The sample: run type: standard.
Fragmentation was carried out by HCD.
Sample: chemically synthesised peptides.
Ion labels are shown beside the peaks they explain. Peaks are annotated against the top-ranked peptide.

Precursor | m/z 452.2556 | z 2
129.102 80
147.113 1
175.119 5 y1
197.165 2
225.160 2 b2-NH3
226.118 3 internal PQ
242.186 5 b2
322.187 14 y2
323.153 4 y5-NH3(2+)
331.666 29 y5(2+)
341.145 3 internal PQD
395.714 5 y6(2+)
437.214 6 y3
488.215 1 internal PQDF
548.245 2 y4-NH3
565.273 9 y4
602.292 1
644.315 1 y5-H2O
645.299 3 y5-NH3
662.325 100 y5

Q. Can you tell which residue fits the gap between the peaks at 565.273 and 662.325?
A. That is a gap of 97.052, so it matches proline (P) (residue mass 97.053).

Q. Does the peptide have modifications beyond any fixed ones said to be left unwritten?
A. No reportable modification.

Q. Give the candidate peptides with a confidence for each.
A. LKPQDFR
Est. probability: 0.99

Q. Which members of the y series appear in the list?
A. y1, y2, y3, y4, y5 and y6.

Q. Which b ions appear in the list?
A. b2.

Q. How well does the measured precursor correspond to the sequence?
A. Expected m/z 452.2560; deviation -0.8 ppm.

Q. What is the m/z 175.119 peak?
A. That's y1 at m/z 175.119, in other words the last residue (R), charge 1+.